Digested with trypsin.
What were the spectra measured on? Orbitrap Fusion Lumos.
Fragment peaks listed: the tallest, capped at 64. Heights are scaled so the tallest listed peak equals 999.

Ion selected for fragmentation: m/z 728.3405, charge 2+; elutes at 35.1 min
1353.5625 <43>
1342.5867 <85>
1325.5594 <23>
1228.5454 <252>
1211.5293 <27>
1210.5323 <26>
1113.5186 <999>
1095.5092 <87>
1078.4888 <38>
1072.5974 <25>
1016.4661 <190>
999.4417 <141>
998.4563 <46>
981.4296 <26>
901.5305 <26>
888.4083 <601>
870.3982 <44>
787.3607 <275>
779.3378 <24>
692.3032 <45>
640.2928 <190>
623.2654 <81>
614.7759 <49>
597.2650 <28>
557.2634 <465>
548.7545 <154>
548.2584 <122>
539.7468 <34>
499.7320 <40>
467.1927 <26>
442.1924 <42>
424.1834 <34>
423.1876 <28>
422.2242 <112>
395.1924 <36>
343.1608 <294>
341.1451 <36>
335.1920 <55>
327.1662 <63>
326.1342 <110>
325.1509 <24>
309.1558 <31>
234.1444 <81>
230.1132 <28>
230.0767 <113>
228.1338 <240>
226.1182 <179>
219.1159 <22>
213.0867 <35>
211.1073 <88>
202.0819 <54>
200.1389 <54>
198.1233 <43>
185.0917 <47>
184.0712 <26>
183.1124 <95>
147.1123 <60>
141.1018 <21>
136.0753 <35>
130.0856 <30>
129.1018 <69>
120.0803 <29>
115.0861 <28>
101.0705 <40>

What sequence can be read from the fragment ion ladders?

The precursor at m/z 728.3405, charge 2+, has a neutral mass of 1454.666 Da.

In the y series, reading runs from the C-terminus and begins at water plus a proton (19.018):
y1 147.1123: +128.0945 = K
y2 234.1444: +87.0321 = S
y3 335.1920: +101.0476 = T
y4 422.2242: +87.0322 = S
y 640.2928: +218.0686 = maybe A + M(+15.99), or M + S; order not shown
y 787.3607: +147.0679 = F
y 888.4083: +101.0476 = T
y 1016.4661: +128.0578 = Q
y 1113.5186: +97.0525 = P
y 1228.5454: +115.0268 = D
y 1342.5867: +114.0413 = N
Delta mass, final y ion to intact peptide (MH+): 113.09 = L/I

b fragments, read from the N-terminus, starting with one proton (1.007):
b2 228.1338: +227.1265 = maybe A + R, or L/I + N, or Q + V; order not shown
b3 343.1608: +115.0270 = D

Putting the steps together: LNDPQTF[218.0686 Da]STSK. This is not a full sequence. Each L may be isoleucine.

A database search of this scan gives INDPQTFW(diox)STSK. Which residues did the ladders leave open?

218.0686 Da is W(diox), whose residues add up to 218.069.
The whole peptide comes to 1454.668 Da, against 1454.666 measured.

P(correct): 90%
Ion assignments: immonium Q at 101.0705, immonium F at 120.0803, y1-H2O at 129.1018, y1-NH3 at 130.0856, y1 at 147.1123, int(DP-CO) at 185.0917, int(PQ-CO) at 198.1233, a2 at 200.1389, int(ND-CO) at 202.0819, b2-NH3 at 211.1073, int(DP) at 213.0867, int(PQ) at 226.1182, b2 at 228.1338, int(ND) at 230.0767, int(QT) at 230.1132, y2 at 234.1444, int(PQT-H2O) at 309.1558, b3-H2O at 325.1509, b3-NH3 at 326.1342, int(PQT) at 327.1662, y3 at 335.1920, int(DPQ) at 341.1451, b3 at 343.1608, y4 at 422.2242, b4-NH3 at 423.1876, int(DPQT) at 442.1924, int(TFW(diox)) at 467.1927, y8-H2O++ at 499.7320, y9-H2O++ at 548.2584, y9-NH3++ at 548.7545, y9++ at 557.2634, y10++ at 614.7759, y5-NH3 at 623.2654, y5 at 640.2928, int(PQTFW(diox)) at 692.3032, int(PQTFW(diox)S) at 779.3378, y6 at 787.3607, y7-H2O at 870.3982, y7 at 888.4083, y8-H2O at 998.4563, y8-NH3 at 999.4417, y8 at 1016.4661, y9-H2O at 1095.5092, y9 at 1113.5186, y10-H2O at 1210.5323, y10-NH3 at 1211.5293, y10 at 1228.5454, y11-NH3 at 1325.5594, y11 at 1342.5867